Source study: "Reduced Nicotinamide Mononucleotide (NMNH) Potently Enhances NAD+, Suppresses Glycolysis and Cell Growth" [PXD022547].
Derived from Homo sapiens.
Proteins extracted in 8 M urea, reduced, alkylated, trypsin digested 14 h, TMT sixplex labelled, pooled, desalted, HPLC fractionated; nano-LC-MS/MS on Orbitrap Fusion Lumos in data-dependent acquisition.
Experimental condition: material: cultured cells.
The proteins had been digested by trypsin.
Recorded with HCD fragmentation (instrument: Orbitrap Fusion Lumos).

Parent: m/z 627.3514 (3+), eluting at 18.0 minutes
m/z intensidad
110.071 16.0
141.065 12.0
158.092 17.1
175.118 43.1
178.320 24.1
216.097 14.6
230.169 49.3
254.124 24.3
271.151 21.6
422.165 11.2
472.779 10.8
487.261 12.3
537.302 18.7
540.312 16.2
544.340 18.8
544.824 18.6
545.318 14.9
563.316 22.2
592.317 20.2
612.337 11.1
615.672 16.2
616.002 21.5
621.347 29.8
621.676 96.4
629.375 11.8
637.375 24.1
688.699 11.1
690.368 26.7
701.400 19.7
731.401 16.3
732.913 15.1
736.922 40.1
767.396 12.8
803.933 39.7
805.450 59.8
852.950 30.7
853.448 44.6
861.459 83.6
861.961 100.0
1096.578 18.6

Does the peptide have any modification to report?
Yes. To report: a TMT 6/10/11-plex tag on K8.

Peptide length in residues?
Residues: 15.

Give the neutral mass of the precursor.
The calculation (m/z − 1.00728) × 3 returns 1879.032 Da.

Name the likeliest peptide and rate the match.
{"NRHAQGEK[TMT6plex]TAGINVR": "very high"}

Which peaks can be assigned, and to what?
  175.118 y1
  629.375 y6
  544.340 y8(2+)
  637.375 y10(2+)
  701.400 y11(2+)
  736.922 y12(2+)
  805.450 y13(2+)
  537.302 y13(3+)
  271.151 b2
  690.368 b11(2+)
  803.933 b13(2+)
  158.092 y1-NH3
  254.124 b2-NH3
  621.347 precursor-H2O(3+)
  621.676 precursor-NH3(3+)
  110.071 H immonium
  230.169 cleaved tag